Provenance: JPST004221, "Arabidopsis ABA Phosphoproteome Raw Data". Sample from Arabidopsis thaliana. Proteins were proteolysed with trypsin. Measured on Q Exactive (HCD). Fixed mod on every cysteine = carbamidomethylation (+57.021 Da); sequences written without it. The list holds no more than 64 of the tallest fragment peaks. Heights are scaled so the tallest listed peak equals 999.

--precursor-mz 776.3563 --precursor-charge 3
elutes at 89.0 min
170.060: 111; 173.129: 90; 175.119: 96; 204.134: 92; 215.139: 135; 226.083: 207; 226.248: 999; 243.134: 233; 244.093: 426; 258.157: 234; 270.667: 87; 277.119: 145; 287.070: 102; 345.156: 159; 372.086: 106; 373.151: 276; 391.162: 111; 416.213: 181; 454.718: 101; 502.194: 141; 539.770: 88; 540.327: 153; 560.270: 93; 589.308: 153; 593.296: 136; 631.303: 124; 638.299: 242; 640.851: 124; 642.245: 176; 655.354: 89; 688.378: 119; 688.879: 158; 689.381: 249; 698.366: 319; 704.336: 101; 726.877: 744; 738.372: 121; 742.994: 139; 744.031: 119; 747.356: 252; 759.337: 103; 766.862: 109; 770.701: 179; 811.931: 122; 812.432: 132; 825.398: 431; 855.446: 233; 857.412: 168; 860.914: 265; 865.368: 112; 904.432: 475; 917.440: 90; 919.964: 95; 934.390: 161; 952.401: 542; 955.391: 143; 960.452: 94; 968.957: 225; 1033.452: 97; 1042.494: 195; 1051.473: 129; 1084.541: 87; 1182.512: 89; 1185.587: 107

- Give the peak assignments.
  y1 +R at 175.119 | y5 at 638.299 | y8 +SDD at 955.391 | y10 +NI at 1182.512 | y13 2+ +PLT at 747.356 | y15 2+ +VG at 825.398 | y16 2+ +A at 860.914 | y17 2+ +S at 904.432 | y18 2+ +E at 968.957 | y19 2+ +F at 1042.494 | b2 +EN at 244.093 | b3 +F at 391.162 | y2-H3PO4 at 258.157 | y5-H3PO4 at 540.327 | y5-H3PO4 2+ at 270.667 | y6-H3PO4 at 655.354 | y8-H3PO4 at 857.412 | y10-H3PO4 at 1084.541 | y11-H3PO4 at 1185.587 | y11-H3PO4 2+ at 593.296 | y13-H3PO4 2+ at 698.366 | y14-H3PO4 2+ at 726.877 | y14-H2O 2+ at 766.862 | y16-H3PO4 2+ at 811.931 | y17-H3PO4 2+ at 855.446 | y18-H3PO4 2+ at 919.964 | y18-NH3 2+ at 960.452 | b2-H2O at 226.083 | b3-H2O at 373.151 | b4-H2O at 502.194 | b7-H2O at 759.337 | internal-LT at 215.139 | internal-FE at 277.119 | internal-TNIS at 416.213 | y16-H3PO4 2+ isotope at 812.432

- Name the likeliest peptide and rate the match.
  {"ENFESAVGPLTNISDDGPKT(ph)R": "99%"}

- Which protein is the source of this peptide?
  Protein phosphatase 2C and cyclic nucleotide-binding/kinase domain-containing protein (At2g20050/At2g20040, Q9SL76), residues 735 to 755; the same sequence is also encoded elsewhere (other genes: 4).

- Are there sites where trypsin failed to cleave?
  missed=1; after K19.

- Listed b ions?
  b2 and b3.